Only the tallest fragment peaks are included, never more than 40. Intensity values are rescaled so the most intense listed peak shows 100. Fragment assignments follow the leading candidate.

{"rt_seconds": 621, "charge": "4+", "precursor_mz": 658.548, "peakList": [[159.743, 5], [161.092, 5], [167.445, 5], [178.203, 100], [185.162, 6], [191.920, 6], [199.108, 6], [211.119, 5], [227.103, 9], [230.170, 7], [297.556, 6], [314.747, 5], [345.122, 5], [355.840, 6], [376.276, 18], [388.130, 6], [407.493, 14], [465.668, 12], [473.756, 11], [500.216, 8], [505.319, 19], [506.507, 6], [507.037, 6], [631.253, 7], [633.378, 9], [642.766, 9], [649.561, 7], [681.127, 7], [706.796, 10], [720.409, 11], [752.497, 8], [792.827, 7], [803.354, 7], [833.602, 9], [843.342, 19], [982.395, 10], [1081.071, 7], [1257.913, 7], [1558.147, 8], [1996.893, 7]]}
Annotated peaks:
| m/z | ion |
|---|---|
| 376.276 | y1 |
| 505.319 | y2 |
| 633.378 | y3 |
| 720.409 | y4 |
| 473.756 | y6(2+) |
| 982.395 | b8 |
| 642.766 | b11(2+) |
| 706.796 | b12(2+) |
| 843.342 | b15(2+) |
| 230.170 | tag ion |
Rank 1: DQSDRQDHQSSQSGEPESQEK[+229.1629]
P(correct): 90%
Molecular formula: C100[13C]4H164N33[15N]O46
Calculated monoisotopic mass: 2630.1643 Da
Bond coverage: 8 of 20
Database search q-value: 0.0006
Protein: Pre-mRNA-splicing factor 38B (Prpf38b, Q80SY5)
Residues: 513-533
Protein's organism: Mus musculus
Neutral mass: 2630.163 Da
Residues whose order the peaks leave open: D1-H8, Q9-S11, S13-E15, P16-E17

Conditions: Species of origin: Mus musculus. Recorded for this sample: run type: fraction series; material: liver; genotype: Hlcs floxed; time: 24 h fasted; tmt mix: eGFP-injected control and iCre-injected Hlcs liver knockout; fraction: 2. The digesting enzyme was trypsin. The instrument was Orbitrap Fusion Lumos, and the fragmentation method was HCD.